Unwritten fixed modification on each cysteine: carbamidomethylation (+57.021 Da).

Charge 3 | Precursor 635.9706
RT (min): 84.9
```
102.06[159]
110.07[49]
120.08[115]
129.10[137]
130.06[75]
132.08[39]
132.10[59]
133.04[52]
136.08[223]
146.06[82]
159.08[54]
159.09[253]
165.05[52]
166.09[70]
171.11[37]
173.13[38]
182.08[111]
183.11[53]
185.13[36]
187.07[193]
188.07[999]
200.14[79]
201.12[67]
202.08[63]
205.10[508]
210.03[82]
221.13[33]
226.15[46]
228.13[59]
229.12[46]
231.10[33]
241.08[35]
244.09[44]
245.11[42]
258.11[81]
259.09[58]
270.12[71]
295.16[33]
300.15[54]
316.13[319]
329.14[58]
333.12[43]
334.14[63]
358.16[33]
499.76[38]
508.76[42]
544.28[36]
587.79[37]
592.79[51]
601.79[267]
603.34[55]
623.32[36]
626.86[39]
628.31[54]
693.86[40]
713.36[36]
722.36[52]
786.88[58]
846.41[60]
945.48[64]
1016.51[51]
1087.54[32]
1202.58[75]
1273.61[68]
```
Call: EKRMATEVAADALGEEW, 98%
PTMs: none
Calculated mass: 1904.8938 Da
Mass error: -2.0 ppm
Share of listed intensity explained: 42%
Backbone bonds with an ion: 10 of 16
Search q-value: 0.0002
Protein: Small ribosomal subunit protein eS6 (RPS6, P62753)
Order not shown by the fragments: E1-E7
Interpreted peaks:
205.10 → y1
334.14 → y2
846.41 → b7
945.48 → b8
1016.51 → b9
508.76 → b9 2+
1087.54 → b10
544.28 → b10 2+
1202.58 → b11
601.79 → b11 2+
1273.61 → b12
693.86 → b13 2+
722.36 → b14 2+
786.88 → b15 2+
316.13 → y2-H2O
300.15 → b5-NH3 2+
499.76 → b9-H2O 2+
592.79 → b11-H2O 2+
628.31 → b12-H2O 2+
713.36 → b14-H2O 2+
102.06 → a1
258.11 → int AAD
329.14 → int AADA
159.09 → W immonium

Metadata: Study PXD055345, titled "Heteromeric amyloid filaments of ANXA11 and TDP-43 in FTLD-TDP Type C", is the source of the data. Taxon: Homo sapiens. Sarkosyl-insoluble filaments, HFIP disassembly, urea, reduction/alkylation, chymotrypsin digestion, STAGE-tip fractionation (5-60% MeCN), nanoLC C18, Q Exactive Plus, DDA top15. Sample conditions: material: prefrontal cortex, sarkosyl-insoluble filament extract; clinical group: FTLD-TDP type C; extract: sarkosyl-insoluble, chymotrypsin digest; fraction: 1. The proteins were cleaved with chymotrypsin. Spectra from Q Exactive Plus, fragmentation method HCD.